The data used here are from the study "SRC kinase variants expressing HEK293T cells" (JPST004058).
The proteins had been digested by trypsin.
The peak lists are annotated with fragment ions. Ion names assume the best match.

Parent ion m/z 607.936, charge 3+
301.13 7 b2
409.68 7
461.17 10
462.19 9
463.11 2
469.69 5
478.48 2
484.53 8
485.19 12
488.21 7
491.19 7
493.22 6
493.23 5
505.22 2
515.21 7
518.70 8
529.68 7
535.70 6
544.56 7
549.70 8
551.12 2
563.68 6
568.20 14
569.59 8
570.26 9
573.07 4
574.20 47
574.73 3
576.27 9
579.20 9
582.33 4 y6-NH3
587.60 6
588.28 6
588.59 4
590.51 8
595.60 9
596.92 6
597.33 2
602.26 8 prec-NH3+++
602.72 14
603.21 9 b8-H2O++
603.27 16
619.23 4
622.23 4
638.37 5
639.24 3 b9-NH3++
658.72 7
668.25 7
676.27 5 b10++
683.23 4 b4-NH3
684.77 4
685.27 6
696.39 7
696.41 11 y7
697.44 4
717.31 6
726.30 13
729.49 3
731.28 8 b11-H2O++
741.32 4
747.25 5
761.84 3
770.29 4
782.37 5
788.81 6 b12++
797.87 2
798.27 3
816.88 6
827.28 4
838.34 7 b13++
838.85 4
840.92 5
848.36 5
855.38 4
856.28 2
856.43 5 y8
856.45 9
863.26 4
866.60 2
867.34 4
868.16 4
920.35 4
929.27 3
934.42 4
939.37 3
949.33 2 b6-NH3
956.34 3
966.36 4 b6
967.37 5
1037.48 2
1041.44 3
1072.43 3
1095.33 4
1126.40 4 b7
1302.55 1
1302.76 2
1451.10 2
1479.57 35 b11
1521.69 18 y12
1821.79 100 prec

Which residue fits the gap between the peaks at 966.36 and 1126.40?
gap=160.04; residue=cysteine (C) with carbamidomethylation; residue mass=160.03

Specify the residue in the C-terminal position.
Residue: lysine (K).

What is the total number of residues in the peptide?
14 amino acid residues.

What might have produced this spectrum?
* NWY[+79.9663]REHC[+57.0215]PAGQPVK, 0.99

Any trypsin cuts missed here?
The peptide has 1, after R4.